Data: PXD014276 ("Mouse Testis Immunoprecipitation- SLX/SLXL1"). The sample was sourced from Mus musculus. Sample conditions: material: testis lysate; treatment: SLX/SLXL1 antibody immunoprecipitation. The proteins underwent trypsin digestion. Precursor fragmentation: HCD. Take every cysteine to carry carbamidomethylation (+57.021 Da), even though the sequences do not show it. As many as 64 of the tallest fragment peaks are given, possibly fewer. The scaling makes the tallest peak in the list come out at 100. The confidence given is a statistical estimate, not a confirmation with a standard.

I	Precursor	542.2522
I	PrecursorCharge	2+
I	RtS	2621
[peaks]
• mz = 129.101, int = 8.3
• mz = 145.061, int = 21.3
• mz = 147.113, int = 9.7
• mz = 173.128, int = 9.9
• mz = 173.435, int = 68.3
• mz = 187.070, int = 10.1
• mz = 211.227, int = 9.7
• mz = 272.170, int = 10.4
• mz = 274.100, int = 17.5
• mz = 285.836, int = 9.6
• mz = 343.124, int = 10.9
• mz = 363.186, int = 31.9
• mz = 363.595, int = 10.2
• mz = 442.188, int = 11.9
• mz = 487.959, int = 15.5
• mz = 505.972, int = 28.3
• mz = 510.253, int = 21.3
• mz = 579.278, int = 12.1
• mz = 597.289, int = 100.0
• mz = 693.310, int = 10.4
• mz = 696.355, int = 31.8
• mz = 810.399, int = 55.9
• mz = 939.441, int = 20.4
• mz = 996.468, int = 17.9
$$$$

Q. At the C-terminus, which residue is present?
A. Lysine, written K.

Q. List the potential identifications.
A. SGENVSFSEK
Probability: 99%

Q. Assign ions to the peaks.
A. 147.11 y1; 363.19 y3; 510.25 y4; 597.29 y5; 696.36 y6; 810.40 y7; 939.44 y8; 996.47 y9; 145.06 b2; 274.10 b3; 129.10 y1-18; 579.28 y5-18; 187.07 int(GE)